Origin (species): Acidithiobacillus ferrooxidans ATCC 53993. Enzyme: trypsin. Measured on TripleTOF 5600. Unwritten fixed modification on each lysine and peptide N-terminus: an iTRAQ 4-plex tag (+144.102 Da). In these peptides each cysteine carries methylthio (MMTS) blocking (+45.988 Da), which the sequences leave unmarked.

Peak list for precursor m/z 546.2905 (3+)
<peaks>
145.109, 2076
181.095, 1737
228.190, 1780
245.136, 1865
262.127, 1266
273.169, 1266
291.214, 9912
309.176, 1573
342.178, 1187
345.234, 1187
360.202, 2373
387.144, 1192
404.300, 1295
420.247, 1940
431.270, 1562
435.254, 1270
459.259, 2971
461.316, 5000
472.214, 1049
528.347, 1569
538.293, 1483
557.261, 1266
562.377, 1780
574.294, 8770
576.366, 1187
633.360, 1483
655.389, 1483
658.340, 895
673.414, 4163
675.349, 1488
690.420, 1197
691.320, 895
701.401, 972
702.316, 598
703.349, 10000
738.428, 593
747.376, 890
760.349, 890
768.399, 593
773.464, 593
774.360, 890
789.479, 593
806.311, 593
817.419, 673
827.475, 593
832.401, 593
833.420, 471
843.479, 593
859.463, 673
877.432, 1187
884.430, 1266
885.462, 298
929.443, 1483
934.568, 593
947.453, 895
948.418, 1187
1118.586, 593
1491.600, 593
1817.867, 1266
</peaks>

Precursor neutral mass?
Computed: 1635.850 Da. Method: (m/z − 1.00728) × 3.

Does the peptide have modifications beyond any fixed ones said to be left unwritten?
Yes. What should be reported: oxidation on M7.

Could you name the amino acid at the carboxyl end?
Lysine, written K.

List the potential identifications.
1. QSVDEPM(+15.99)QTGIK - 0.99

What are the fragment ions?
  145.109 whole tag
  273.169 b1
  291.214 y1
  360.202 b2
  404.300 y2
  431.270 a3
  459.259 b3
  461.316 y3
  557.261 b4-NH3
  562.377 y4
  574.294 b4
  690.420 y5
  703.349 b5
  773.464 y6-CH4SO

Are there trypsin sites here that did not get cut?
No.